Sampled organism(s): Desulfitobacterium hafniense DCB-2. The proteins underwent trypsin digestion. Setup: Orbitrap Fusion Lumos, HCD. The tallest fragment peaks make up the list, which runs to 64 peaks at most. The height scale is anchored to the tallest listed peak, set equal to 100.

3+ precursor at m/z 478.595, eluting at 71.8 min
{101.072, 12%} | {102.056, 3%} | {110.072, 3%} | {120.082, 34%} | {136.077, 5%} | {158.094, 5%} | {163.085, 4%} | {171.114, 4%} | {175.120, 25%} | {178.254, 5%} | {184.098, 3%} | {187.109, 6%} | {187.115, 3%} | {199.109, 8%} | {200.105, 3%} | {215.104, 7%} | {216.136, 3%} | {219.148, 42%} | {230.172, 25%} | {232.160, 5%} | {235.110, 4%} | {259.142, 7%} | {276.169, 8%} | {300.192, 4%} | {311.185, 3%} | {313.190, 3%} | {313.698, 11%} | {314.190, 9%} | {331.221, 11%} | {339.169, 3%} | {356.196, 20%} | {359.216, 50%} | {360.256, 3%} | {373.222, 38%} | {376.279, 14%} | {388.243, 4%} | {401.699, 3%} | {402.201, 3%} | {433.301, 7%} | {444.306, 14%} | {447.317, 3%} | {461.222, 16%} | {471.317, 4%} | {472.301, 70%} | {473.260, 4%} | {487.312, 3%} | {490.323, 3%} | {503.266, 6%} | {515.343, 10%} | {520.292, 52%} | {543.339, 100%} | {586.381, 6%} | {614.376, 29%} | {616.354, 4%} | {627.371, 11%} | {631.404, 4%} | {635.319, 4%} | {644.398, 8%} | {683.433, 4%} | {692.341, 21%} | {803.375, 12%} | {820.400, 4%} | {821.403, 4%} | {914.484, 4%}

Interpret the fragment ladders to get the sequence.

Precursor m/z 478.595 at 3+ works out to 1432.763 Da neutral mass.

y series, C-terminal end first, starting from the mass of water plus a proton (19.018):
y1 175.120: +156.102 = R
y2 276.169: +101.049 = T
y3 373.222: +97.053 = P
y4 520.292: +147.070 = F
y5 635.319: +115.027 = D
y6 692.341: +57.022 = G
y7 820.400: +128.059 = Q
From the last y ion up to MH+: 613.37 = a gap that this step does not resolve

The b series is read from the N-terminus and starts from a proton (1.007):
b1 359.216: +358.209 = E with the terminal +229.16
b2 472.301: +113.085 = L/I
b3 543.339: +71.038 = A
b4 614.376: +71.037 = A
b ion 914.484: +300.108 = maybe H + Y, or N + W; order not shown

Peptide match (tmt)-EIAAQGDFPTR; calc. mass 1432.751 Da. The ladders do not distinguish L from I.

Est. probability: 0.99
Annotated peaks:
- 101.072: immonium Q
- 102.056: immonium E
- 120.082: immonium F
- 158.094: y1-NH3+
- 171.114: int PT-CO
- 175.120: y1+
- 187.115: y3++
- 199.109: int PT
- 200.105: int AQ
- 230.172: tag ion
- 259.142: y2-NH3+
- 276.169: y2+
- 331.221: a1+
- 356.196: y3-NH3+
- 359.216: b1+
- 373.222: y3+
- 401.699: y7-H2O++
- 444.306: a2+
- 472.301: b2+
- 503.266: y4-NH3+
- 515.343: a3+
- 520.292: y4+
- 543.339: b3+
- 586.381: a4+
- 614.376: b4+
- 635.319: y5+
- 692.341: y6+
- 803.375: y7-NH3+
- 820.400: y7+
- 914.484: b7+